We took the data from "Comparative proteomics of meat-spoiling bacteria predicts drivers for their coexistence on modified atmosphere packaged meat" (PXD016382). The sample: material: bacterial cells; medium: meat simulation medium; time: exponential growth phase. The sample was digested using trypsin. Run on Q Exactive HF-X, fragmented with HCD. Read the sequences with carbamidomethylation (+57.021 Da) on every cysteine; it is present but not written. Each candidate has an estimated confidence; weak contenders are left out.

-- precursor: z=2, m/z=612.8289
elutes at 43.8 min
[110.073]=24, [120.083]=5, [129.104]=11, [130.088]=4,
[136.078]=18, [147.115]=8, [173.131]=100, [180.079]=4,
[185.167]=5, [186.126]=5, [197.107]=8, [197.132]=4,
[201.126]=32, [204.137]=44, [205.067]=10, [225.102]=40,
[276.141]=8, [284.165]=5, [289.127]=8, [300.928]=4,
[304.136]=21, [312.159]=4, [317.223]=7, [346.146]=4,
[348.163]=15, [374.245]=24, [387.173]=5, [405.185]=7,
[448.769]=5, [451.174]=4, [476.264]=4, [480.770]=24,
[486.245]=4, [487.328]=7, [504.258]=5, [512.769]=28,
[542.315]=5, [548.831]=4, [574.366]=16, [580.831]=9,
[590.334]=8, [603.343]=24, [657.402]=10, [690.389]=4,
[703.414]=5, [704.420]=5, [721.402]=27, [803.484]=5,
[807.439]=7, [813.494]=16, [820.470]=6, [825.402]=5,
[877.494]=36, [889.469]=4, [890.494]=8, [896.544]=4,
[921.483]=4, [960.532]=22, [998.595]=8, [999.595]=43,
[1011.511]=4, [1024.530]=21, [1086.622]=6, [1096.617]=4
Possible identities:
  SIM[Oxidation]GVM[Oxidation]SLGIGK (very high)
Elemental formula: C51H93N13O17S2
Precursor error: +14.6 ppm
Share of listed intensity explained: 64%
From protein: Phosphocarrier protein HPr (ptsH, A0A1D2KKG1)
Position in protein: 46-57
Organism: Brochothrix thermosphacta
Order not shown by the fragments: S1-I2
Fragment assignments:
129.104  y(1)-H2O
130.088  y(1)-NH3
147.115  y(1)
173.131  a(2)
186.126  y(2)-H2O
201.126  b(2)
204.137  y(2)
205.067  int(M[Oxidation]G)
284.165  b(3)-CH4SO
304.136  int(M[Oxidation]GV)
317.223  y(3)
348.163  b(3)
374.245  y(4)
387.173  b(4)-H2O
405.185  b(4)
451.174  int(M[Oxidation]GVM[Oxidation])
476.264  a(5)
480.770  y(10)-CH4SO++
486.245  b(5)-H2O
487.328  y(5)
504.258  b(5)
512.769  y(10)++
574.366  y(6)
580.831  precursor-CH4SO++
657.402  y(7)-CH4SO
721.402  y(7)
813.494  y(9)-CH4SO
820.470  y(8)
877.494  y(9)
960.532  y(10)-CH4SO
1024.530  y(10)